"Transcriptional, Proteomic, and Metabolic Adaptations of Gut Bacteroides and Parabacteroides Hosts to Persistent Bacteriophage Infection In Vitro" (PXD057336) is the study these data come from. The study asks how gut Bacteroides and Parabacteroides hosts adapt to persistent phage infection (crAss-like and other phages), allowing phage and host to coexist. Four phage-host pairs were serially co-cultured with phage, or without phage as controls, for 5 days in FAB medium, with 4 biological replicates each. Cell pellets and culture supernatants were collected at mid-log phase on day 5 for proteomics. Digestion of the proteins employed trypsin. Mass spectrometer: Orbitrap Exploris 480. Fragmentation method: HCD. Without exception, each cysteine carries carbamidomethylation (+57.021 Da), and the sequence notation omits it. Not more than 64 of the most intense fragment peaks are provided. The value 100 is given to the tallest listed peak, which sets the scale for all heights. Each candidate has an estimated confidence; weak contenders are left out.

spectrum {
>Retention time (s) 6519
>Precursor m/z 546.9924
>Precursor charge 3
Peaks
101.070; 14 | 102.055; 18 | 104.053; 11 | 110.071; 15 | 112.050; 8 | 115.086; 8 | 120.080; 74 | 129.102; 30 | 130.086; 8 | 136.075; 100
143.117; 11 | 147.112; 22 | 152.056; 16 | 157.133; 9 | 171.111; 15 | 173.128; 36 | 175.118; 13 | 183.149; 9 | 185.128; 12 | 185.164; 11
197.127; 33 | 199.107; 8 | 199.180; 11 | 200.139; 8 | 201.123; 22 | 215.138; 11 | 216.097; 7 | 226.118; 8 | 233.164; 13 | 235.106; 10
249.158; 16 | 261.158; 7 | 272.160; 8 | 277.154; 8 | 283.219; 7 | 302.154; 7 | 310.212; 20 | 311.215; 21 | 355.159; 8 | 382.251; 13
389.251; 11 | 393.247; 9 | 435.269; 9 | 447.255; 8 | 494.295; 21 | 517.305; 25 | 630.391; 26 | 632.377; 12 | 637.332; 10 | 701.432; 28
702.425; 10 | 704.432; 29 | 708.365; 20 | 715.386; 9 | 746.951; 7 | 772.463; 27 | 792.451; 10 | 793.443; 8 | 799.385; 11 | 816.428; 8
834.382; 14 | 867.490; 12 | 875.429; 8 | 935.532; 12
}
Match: TPPVVPIYAALQTLR [0.99]
Cleavages seen: 9 of 14 | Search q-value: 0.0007 | Neutral mass: 1637.955 Da | Specificity: one end was not made by the enzyme
Interpreted peaks: 136.075 is Imm-Y; 704.432 is b7; 701.432 is y6; 772.463 is y7; 630.391 is y5; 517.305 is y4; 494.295 is b5; 310.212 is VPI internal; 171.111 is a2; 101.070 is Imm-Q; 175.118 is y1; 867.490 is b8; 935.532 is y8; 389.251 is y3; 393.247 is PPVV internal; 199.107 is b2